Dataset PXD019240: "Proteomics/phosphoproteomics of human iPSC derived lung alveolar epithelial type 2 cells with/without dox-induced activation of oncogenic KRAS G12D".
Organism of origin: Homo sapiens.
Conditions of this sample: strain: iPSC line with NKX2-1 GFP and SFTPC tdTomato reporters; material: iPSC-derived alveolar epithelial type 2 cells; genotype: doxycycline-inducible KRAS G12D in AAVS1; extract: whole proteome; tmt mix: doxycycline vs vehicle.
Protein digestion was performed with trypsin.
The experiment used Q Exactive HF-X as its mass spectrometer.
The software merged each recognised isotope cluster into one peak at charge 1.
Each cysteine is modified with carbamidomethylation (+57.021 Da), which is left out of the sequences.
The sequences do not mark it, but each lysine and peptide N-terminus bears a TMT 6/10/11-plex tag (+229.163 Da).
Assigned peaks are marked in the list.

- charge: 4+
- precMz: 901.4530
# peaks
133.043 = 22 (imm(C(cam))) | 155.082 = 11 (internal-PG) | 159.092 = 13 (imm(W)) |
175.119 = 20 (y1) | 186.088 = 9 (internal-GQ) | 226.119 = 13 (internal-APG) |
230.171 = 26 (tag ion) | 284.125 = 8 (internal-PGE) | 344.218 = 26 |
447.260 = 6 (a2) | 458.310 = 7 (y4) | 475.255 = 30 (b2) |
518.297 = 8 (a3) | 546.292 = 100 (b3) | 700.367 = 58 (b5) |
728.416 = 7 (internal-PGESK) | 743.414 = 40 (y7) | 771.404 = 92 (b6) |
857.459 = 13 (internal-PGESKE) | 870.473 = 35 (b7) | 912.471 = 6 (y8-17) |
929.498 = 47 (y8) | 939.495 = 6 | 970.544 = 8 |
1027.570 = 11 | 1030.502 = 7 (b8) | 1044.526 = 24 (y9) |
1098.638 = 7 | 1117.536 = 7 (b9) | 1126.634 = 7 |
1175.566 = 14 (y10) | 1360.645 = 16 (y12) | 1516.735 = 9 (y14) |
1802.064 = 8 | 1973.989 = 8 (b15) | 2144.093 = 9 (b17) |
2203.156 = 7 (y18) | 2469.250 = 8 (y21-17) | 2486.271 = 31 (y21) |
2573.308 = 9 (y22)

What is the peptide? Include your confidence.
- NMAPGAVCSPGESKELGVGQMDWGNNLGLR - almost certain, 99%

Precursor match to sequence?
The theoretical m/z is 901.4534, which gives an error of -0.5 ppm.

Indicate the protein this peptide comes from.
182 kDa tankyrase-1-binding protein (TNKS1BP1, Q9C0C2), residues 1289 to 1318.